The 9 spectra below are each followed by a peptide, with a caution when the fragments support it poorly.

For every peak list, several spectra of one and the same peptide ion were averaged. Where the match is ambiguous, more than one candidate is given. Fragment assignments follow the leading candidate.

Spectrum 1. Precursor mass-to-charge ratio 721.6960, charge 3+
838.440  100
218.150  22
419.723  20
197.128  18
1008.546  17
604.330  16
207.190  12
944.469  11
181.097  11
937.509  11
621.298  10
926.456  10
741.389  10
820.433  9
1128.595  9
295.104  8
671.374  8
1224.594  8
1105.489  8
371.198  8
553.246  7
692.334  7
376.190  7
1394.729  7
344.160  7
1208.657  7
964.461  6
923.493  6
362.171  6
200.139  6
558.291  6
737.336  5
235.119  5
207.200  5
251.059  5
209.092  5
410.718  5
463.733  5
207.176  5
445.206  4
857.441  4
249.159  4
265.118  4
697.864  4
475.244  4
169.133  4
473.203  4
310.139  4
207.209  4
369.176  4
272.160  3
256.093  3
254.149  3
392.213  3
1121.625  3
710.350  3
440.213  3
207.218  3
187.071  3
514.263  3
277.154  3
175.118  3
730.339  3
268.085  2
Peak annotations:
ion	m/z
y2	218.150
y6	604.330
y7	741.389
y7++	371.198
y8	838.440
y8++	419.723
y9	937.509
y10	1008.546
y11	1121.625
y12	1208.657
y14	1394.729
y14++	697.864
b2	295.104
y2-H2O	200.139
y8-H2O	820.433
y8-H2O++	410.718
b2-H3PO4	197.128
b5-H3PO4	558.291
b6-H3PO4	671.374
b8-H3PO4	857.441
b9-H3PO4	944.469
b11-H3PO4	1128.595
b18-H2O++	964.461
internal-GE	187.071
internal-PH	235.119
internal-YL-CO	249.159
internal-SIA-H2O	254.149
internal-TY	265.118
internal-SIA	272.160
internal-YL	277.154
internal-PTY-H2O	344.160
internal-PTY	362.171
internal-PHGTVE	621.298
Rank 1: LT[+79.9663]PTYLGESIAVPHGTVEAK, 90%; LTPT[+79.9663]YLGESIAVPHGTVEAK, 5%
Same sequence; the site is what is uncertain.
Source protein: PTS system mannitol-specific EIICBA component (mtlA, P00550)
Order not shown by the fragments: L1-T2, P3-L6, G7-E8, G15-E18, A19-K20

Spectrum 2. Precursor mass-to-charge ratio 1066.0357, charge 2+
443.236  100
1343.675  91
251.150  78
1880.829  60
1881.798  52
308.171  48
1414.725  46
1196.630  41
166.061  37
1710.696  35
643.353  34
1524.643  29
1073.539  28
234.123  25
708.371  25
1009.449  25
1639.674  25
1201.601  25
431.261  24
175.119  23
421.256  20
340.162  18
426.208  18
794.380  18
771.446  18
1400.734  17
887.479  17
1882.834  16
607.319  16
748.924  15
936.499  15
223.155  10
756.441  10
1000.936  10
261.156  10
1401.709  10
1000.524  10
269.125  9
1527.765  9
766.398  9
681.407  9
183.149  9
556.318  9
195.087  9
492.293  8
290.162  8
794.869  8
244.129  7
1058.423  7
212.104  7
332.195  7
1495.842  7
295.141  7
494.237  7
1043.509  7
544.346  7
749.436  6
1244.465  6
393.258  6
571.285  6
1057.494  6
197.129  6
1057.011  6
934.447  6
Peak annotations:
ion	m/z
y2	261.156
y3	332.195
y4	431.261
y5	544.346
y6	681.407
y9	1000.524
y11	1196.630
y13	1400.734
b15++	794.380
y2-NH3	244.129
a2	183.149
precursor-H2O++	1057.011
internal-HIVA	421.256
b15++ iso1	794.869
Rank 1: LPN[+0.9840]GANYGFPVSTMHIVANK, 80%; LPNGAN[+0.9840]YGFPVSTMHIVANK, 10%
Same sequence; the site is what is uncertain.
Source protein: Glycine betaine/proline betaine-binding periplasmic protein (proX, P0AFM2)

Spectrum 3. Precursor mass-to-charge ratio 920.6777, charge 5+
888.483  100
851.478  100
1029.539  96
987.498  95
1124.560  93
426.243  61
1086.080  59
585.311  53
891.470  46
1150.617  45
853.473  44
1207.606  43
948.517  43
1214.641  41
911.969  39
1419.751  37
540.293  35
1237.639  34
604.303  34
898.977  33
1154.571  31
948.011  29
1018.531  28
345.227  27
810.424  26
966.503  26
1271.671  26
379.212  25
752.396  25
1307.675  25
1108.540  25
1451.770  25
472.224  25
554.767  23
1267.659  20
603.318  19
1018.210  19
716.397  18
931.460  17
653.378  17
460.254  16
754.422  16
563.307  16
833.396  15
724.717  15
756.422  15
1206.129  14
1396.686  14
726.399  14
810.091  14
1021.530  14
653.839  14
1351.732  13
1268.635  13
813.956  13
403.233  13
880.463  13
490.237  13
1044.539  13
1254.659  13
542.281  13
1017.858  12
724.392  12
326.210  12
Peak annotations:
ion	m/z
y3	403.233
y4	540.293
y5	653.378
y6	754.422
y7	851.478
y7++	426.243
y8	966.503
y10	1154.571
y11	1267.659
y12	1396.686
y16++	891.470
y17++	948.011
y18++	1029.539
y19++	1086.080
y19+++	724.392
y21++	1214.641
y21+++	810.091
b3	379.212
b4	542.281
b6	833.396
b8	1108.540
b8++	554.767
b9	1207.606
b9++	604.303
b10++	653.839
b11	1419.751
b18+++	724.717
b19++	1150.617
b20+++	810.424
b21++	1271.671
b13-H2O++	813.956
b17-NH3++	1021.530
b20-H2O++	1206.129
y17++ iso1	948.517
Rank 1: LQHYYQFQVVIKPSPDN[+0.9840]IQELYLGSLKELGMDPTIHDIR, 99%
Source protein: Glycine--tRNA ligase alpha subunit (glyQ, P00960)
Order not shown by the fragments: L1-H3, Y5-Q6, F7-Q8, K12-I18, G24-K27, G30-M31, D37-R39

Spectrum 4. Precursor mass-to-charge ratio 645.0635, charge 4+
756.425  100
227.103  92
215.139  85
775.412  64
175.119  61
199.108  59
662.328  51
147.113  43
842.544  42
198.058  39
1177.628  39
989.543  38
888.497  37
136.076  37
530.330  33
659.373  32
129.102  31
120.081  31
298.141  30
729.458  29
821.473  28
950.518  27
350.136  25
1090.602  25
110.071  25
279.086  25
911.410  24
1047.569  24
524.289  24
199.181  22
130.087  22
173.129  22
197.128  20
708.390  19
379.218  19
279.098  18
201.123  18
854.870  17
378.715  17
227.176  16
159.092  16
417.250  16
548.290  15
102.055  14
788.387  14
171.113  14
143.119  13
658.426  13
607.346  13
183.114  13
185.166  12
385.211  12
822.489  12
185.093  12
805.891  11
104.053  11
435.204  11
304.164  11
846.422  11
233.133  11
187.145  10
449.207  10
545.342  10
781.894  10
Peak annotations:
ion	m/z
y1	175.119
y2	304.164
y3	417.250
y4	530.330
y5	659.373
y6	756.425
y6++	378.715
b2	279.086
b15++	854.870
b16++	911.410
internal-PEA	298.141
Imm-E	102.055
Imm-M	104.053
Imm-H	110.071
Rank 1: M[+15.9949]MIDEDTHAHLTPEAIPELLER, 45%; MM[+15.9949]IDEDTHAHLTPEAIPELLER, 45%
Same sequence; the site is what is uncertain.
Source protein: NADH-quinone oxidoreductase subunit E (nuoE, P0AFD1)

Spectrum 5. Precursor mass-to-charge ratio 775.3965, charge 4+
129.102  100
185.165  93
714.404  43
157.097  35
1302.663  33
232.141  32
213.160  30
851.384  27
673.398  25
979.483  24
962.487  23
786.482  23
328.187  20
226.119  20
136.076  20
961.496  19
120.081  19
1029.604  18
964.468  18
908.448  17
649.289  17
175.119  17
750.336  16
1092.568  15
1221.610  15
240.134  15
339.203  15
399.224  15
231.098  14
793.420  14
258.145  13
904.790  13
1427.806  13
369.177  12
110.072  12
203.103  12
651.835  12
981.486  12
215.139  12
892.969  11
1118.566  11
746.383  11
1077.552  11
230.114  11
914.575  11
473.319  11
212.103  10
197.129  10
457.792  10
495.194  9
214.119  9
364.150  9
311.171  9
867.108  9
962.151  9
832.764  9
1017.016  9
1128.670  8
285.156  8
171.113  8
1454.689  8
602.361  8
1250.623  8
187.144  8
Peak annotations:
ion	m/z
y1	175.119
y2	232.141
y7	649.289
y8	750.336
y9	851.384
y10	964.468
y11	1077.552
y13	1302.663
y13++	651.835
b2	213.160
b3	328.187
b4	399.224
a2	185.165
internal-PQL	339.203
Imm-H	110.072
Imm-Y	136.076
Rank 1: LVDAVVN[+0.9840]AVEHYN[+0.9840]EIKPQLLTTGGTSDGR, 90%
Source protein: Succinyl-diaminopimelate desuccinylase (dapE, P0AED7)
Order not shown by the fragments: L1-V2, V5-K16, P17-Q18, G23-D27

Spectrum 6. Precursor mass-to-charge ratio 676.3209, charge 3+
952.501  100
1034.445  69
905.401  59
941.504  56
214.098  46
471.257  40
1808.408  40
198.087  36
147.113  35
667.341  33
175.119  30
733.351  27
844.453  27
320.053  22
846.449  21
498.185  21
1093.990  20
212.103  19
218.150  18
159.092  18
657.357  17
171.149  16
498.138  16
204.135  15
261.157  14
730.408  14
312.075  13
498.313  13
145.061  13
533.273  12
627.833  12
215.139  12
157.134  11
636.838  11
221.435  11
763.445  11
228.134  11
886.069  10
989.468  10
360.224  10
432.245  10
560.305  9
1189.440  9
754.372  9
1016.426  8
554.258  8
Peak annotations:
ion	m/z
y1	147.113
y2	204.135
y4	432.245
y5	560.305
y7	730.408
y8	844.453
y9	941.504
y9++	471.257
b2	228.134
b7	657.357
b8-H2O	754.372
Rank 1: LNSAAISDY[+79.9663]APNGLQVEGK, 85%; LNS[+79.9663]AAISDYAPNGLQVEGK, 5%; LNSAAIS[+79.9663]DYAPNGLQVEGK, 5%
Same sequence; the site is what is uncertain.
Source protein: GTP cyclohydrolase 1 type 2 homolog (ybgI, P0AFP6)
Order not shown by the fragments: L1-N2, S3-S7, D8-A10, G13-L14, V16-E17

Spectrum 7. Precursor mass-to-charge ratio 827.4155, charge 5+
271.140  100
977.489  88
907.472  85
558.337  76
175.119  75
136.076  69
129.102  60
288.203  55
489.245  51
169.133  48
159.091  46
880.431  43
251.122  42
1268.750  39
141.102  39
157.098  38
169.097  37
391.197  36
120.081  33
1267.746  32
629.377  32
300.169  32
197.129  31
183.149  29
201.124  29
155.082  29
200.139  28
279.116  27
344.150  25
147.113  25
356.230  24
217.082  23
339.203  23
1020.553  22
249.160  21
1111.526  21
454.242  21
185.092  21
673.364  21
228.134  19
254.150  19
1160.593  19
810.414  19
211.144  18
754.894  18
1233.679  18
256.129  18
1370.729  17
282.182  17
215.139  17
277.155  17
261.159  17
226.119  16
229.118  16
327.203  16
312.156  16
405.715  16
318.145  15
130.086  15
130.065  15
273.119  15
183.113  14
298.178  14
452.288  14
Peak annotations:
ion	m/z
y1	175.119
y2	288.203
y5	558.337
y6	673.364
y7	810.414
y7++	405.715
y8	907.472
y8++	454.242
y9	1020.553
y11	1233.679
y12	1370.729
b2	279.116
a2	251.122
internal-SPA	256.129
internal-GNV	271.140
internal-TGN	273.119
internal-PAI	282.182
internal-PVT	298.178
internal-DPV	312.156
internal-NVL	327.203
internal-PAIG	339.203
internal-VED	344.150
internal-PAIGI	452.288
Imm-F	120.081
Imm-W	159.091
Rank 1: MFSPAIGIVEDPVTGNAN[+0.9840]GPMGAWLVHHNVLPHDGNVLR, 70%; MFSPAIGIVEDPVTGN[+0.9840]ANGPMGAWLVHHNVLPHDGNVLR, 15%
Same sequence; the site is what is uncertain.
Source protein: Uncharacterized isomerase YddE (yddE, P37757)

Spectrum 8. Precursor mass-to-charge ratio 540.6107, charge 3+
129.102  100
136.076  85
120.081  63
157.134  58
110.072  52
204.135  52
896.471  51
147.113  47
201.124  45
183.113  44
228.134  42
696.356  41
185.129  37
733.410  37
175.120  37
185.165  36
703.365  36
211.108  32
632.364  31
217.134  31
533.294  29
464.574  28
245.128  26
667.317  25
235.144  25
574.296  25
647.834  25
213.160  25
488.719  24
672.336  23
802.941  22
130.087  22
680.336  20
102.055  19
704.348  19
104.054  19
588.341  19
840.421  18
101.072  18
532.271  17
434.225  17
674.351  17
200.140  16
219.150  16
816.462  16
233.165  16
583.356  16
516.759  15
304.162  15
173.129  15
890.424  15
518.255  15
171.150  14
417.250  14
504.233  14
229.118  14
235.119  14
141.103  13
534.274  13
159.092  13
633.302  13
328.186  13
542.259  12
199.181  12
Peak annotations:
ion	m/z
y1	147.113
y2	204.135
y6	588.341
y7	703.365
y8	840.421
y11++	574.296
y12++	647.834
y13++	696.356
y13+++	464.574
b2	229.118
y1-H2O	129.102
y1-NH3	130.087
b2-H2O	211.108
a2	201.124
internal-DIV	328.186
Imm-H	110.072
Imm-F	120.081
Rank 1: LN[+0.9840]PFIGHHN[+0.9840]GDIVGK, 99%
Source protein: Aspartate ammonia-lyase (aspA, P0AC38)
Order not shown by the fragments: L1-N2, I5-H7, G10-V13

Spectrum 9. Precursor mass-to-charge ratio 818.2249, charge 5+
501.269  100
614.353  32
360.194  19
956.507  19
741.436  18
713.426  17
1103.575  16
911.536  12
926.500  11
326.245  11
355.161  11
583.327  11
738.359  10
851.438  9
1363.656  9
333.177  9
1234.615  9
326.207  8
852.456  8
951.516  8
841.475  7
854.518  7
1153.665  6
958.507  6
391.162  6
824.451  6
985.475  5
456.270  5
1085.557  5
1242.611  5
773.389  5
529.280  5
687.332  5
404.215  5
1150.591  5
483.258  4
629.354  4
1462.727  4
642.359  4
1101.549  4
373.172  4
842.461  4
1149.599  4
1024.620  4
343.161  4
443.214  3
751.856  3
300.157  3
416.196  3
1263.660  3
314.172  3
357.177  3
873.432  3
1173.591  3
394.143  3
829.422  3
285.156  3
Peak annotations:
ion	m/z
y3	333.177
y4	404.215
y5	501.269
y6	614.353
y7	713.426
y8	841.475
y9	956.507
y10	1103.575
y11	1234.615
y12	1363.656
y13	1462.727
b3	326.245
b8	741.436
b9	854.518
b10	911.536
b11	1024.620
b12	1153.665
b23++	1149.599
b25++	1263.660
y5-H2O	483.258
y8-NH3	824.451
internal-GGGI	285.156
internal-GLE	300.157
internal-DVV	314.172
internal-DQV	343.161
internal-PAAD	355.161
internal-QID	357.177
internal-FDQ	391.162
internal-MFD	394.143
internal-DVVE	443.214
Rank 1: LLVMGGGIIGLEMGTVYHALGSQIDVVEMFDQVIPAADK, 99%
Source protein: Dihydrolipoyl dehydrogenase (lpdA, P0A9P0)
Order not shown by the fragments: L1-V3, M4-I8, M13-Q23, I24-D25, A37-K39

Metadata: Sampled organism(s): Escherichia coli. The fragmentation method was HCD.